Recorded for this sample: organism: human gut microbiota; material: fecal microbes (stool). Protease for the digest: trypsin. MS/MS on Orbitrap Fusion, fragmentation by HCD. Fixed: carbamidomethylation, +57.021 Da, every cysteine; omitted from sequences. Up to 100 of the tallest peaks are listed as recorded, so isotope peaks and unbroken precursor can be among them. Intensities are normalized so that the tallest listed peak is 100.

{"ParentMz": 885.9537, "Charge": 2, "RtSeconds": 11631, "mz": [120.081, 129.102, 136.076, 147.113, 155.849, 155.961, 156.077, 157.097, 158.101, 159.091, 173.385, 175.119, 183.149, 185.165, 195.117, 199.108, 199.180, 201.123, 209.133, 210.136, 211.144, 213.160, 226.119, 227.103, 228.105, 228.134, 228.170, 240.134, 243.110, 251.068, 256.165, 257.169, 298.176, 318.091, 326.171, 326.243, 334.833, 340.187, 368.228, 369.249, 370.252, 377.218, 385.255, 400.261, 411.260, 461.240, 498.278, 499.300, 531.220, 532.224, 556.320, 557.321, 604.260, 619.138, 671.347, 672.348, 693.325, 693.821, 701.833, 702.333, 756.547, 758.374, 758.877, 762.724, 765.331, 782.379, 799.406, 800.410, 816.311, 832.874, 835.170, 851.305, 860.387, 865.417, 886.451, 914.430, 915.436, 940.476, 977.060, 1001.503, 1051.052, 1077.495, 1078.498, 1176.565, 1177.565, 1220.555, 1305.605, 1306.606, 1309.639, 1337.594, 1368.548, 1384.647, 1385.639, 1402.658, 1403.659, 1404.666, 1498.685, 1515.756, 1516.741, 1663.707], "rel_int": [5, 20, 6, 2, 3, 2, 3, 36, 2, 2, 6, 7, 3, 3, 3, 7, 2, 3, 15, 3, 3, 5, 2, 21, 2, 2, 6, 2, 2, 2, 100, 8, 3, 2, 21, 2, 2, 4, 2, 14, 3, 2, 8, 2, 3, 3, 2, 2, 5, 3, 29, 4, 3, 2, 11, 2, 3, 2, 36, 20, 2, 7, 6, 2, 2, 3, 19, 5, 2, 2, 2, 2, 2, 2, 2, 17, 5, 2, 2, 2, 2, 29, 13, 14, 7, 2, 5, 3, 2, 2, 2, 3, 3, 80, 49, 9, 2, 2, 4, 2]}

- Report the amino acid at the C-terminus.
  Arginine, R.

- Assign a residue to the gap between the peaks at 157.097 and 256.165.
  The interval measures 99.068 and matches valine (V), residue mass 99.068.

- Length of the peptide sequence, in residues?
  It has 15 residues.

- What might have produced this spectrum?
  [+43.0058]-LVLPEVYDQDGNPLR
Match confidence: strong

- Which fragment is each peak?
  175.119: y1, 385.255: y3, 499.300: y4, 556.320: y5, 671.347: y6, 799.406: y7, 914.430: y8, 1077.495: y9, 1176.565: y10, 1305.605: y11, 1402.658: y12, 701.833: y12(2+), 1515.756: y13, 758.374: y13(2+), 157.097: b1, 256.165: b2, 369.249: b3, 368.228: y3-NH3, 782.379: y7-NH3, 1384.647: y12-H2O, 693.325: y12-NH3(2+), 129.102: a1, 228.170: a2, 183.149: internal LP-CO, 185.165: internal VL-CO, 199.108: internal PE-CO, 211.144: internal LP, 213.160: internal VL, 227.103: internal PE, 326.171: internal PEV, 340.187: internal LPE, 604.260: internal PEVYD, 136.076: imm. Y, 158.101: b1 isotope, 228.105: internal PE isotope, 257.169: b2 isotope, 370.252: b3 isotope, 557.321: y5 isotope, 672.348: y6 isotope, 693.821: y12-NH3(2+) isotope, 702.333: y12(2+) isotope, 758.877: y13(2+) isotope, 800.410: y7 isotope, 915.436: y8 isotope, 1078.498: y9 isotope, 1177.565: y10 isotope, 1306.606: y11 isotope, 1385.639: y12-H2O isotope, 1403.659: y12 isotope, 1404.666: y12 2nd isotope